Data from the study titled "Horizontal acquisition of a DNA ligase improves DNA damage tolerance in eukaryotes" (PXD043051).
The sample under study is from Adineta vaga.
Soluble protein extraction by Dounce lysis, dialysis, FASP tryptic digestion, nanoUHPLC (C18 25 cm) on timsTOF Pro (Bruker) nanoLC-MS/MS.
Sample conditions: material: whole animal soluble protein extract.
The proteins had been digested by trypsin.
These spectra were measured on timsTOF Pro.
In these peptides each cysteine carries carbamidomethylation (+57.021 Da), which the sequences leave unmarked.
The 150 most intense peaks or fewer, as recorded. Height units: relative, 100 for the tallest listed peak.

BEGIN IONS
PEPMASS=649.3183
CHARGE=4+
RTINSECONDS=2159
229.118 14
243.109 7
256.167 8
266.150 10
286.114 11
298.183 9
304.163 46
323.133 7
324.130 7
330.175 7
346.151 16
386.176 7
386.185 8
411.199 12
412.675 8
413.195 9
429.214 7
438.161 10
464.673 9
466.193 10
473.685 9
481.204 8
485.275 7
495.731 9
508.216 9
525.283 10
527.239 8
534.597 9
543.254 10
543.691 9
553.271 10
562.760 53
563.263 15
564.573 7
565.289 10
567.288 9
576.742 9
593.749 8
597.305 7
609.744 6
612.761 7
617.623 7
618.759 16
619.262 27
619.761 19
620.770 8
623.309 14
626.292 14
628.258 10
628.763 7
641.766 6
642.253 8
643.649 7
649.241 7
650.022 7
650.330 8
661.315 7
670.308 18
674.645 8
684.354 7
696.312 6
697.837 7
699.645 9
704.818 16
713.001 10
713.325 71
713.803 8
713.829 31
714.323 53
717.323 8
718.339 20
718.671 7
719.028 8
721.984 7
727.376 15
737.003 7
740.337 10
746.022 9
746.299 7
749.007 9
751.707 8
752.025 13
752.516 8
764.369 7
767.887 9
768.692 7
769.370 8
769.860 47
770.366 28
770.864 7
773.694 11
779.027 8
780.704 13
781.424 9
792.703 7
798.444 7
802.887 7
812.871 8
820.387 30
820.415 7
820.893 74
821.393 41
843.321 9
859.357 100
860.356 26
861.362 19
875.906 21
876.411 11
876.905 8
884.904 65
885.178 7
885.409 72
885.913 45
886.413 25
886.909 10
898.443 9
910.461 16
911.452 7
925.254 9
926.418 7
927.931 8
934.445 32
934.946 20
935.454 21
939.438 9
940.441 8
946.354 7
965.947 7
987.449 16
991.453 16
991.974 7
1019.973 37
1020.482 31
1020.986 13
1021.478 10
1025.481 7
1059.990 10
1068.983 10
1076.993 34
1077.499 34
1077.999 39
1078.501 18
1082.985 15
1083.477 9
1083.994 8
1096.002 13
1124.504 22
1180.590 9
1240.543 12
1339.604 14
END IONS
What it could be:
  AIASVNGNVETLSVDHKPNNDDER 99%
Modified residues: none
Chemical formula: C106H172N34O42
Calculated mass: 2593.2368 Da
Error: +2.8 ppm
Explained intensity: 51%
Backbone bonds with an ion: 13 of 23
Assignments: internal VE (229.118); b3 (256.167); internal NGN (286.114); y2 (304.163); y9²⁺ (562.760); y9²⁺ M+1 (563.263); y16³⁺ (623.309); y17³⁺ (661.315); y12-NH3²⁺ (704.818); y12²⁺ (713.325); y12²⁺ M+1 (713.829); y19³⁺ (718.339); y19³⁺ M+1 (718.671); b8 (727.376); b22³⁺ (764.369); y13²⁺ (769.860); y13²⁺ M+1 (770.366); y13²⁺ M+2 (770.864); y14²⁺ (820.387); y7 (859.357); y7 M+1 (860.356); y7 M+2 (861.362); y15-H2O²⁺ (875.906); y15-H2O²⁺ M+1 (876.411); y15²⁺ (884.904); y15²⁺ M+1 (885.409); y15²⁺ M+2 (885.913); y15²⁺ M+3 (886.413); y16²⁺ (934.445); y16²⁺ M+1 (934.946); y16²⁺ M+2 (935.454); y8 (987.449); y17²⁺ (991.453); y18²⁺ (1019.973); y18²⁺ M+1 (1020.482); y18²⁺ M+2 (1020.986); y19²⁺ (1076.993); y19²⁺ M+1 (1077.499); y19²⁺ M+2 (1077.999); y19²⁺ M+3 (1078.501); y9 (1124.504)